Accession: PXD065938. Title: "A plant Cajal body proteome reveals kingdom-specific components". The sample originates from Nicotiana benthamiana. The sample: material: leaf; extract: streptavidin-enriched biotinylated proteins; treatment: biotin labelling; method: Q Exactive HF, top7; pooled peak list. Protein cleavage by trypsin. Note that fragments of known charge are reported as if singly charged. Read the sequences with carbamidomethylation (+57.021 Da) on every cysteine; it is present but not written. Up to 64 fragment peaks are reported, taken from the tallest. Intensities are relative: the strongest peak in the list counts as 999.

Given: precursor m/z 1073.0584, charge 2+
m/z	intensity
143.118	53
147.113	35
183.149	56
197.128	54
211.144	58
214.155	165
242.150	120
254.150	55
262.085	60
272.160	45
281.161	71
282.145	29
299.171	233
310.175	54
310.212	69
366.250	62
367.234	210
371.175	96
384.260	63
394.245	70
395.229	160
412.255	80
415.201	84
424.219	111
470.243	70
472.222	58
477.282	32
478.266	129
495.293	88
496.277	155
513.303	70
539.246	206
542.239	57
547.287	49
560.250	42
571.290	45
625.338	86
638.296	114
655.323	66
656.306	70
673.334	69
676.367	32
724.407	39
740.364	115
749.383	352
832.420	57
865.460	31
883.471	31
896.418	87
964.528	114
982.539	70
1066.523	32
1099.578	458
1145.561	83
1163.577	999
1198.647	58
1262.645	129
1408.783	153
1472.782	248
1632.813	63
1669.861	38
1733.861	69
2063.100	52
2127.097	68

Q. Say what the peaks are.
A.
ion	m/z
y1 +K	147.11
y2 +Y	310.18
y3 +N	424.22
y4 +N(deam)	539.25
y6 +PI	749.38
y7 +M(ox)	896.42
y9 +GI	1066.52
y10 +P	1163.58
y11 +V	1262.65
y13 +PI	1472.78
y14 +C	1632.81
y15 +T	1733.86
b2 +QI	242.15
b3 +G	299.17
b4 +I	412.26
b5 +T	513.30
b6 +C	673.33
b8 +PI	883.47
b9 +V	982.54
y7-64	832.42
y10-64	1099.58
y11-64	1198.65
y13-64	1408.78
y15-64	1669.86
b3-18	281.16
b3-17	282.15
b4-18	394.25
b4-17	395.23
b5-18	495.29
b5-17	496.28
b6-18	655.32
b6-17	656.31
b8-18	865.46
b9-18	964.53
a2	214.16
a4	384.26
int(PI-28)	183.15
int(VP)	197.13
int(PI)	211.14
int(VPG)	254.15
int(TC)	262.09
int(GIT)	272.16
int(PIV)	310.21
int(IVPG)	367.23
int(CPI)	371.18
int(PGIM(ox))	415.20
int(CPIV)	470.24
int(ITCP)	472.22
int(PGIM(ox)PI)	625.34

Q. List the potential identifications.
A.
* QIGITCPIVPGIM(ox)PIN(deam)NYK (confidence 0.95)